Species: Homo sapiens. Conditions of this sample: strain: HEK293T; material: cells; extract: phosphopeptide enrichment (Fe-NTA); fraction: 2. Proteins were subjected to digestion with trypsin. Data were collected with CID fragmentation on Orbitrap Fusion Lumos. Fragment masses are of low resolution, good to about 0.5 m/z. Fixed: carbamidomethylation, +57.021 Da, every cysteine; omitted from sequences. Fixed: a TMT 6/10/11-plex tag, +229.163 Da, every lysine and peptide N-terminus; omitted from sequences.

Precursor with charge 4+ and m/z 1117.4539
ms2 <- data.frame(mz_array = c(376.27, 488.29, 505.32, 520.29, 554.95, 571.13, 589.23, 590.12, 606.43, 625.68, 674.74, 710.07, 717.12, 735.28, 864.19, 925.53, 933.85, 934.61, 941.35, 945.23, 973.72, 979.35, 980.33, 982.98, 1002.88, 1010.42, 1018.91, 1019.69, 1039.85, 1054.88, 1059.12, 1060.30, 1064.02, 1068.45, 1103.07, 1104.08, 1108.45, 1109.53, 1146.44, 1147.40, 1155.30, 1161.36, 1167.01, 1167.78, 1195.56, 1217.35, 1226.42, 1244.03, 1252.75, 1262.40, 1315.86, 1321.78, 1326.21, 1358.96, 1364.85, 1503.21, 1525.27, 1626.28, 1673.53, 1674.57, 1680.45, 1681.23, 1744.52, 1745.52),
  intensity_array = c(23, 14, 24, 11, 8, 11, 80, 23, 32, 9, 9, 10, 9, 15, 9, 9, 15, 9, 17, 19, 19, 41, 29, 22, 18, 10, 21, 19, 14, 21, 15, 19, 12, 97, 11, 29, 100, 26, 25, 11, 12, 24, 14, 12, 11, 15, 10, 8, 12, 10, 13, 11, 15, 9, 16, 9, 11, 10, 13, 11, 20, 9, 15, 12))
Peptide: EETPPPVEPEEEEDT[Phospho]EDAGLDDWEAMAS[Phospho]DEETEK
Est. probability: 95%
Precursor mass error: -3.3 ppm
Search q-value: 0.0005
From protein: Eukaryotic translation initiation factor 5B (EIF5B, O60841)
Precursor neutral mass: 4465.786 Da
Stretches of unproven order: E1-T3, P4-E8, P9-D14, T15-E16, D17-A18, D22-A25
Interpreted peaks: y1 (376.27); b2 or y2-NH3 (488.29); y2 (505.32); b3 (589.23); b3 13C (590.12); y3 (606.43); y9++ (674.74); y4 (735.28); y5 (864.19); y13++ (925.53); y6 (979.35); y6 13C (980.33); y14++ (982.98); y16-H3PO4++ (1018.91); b8 (1108.45); b8 13C (1109.53); y7 (1146.44); y7 13C (1147.40); y18++ (1161.36); b18++ (1167.01); b19++ (1195.56); y8 (1217.35); y20++ (1315.86); y26++ (1680.45); y27++ or b28++ (1744.52)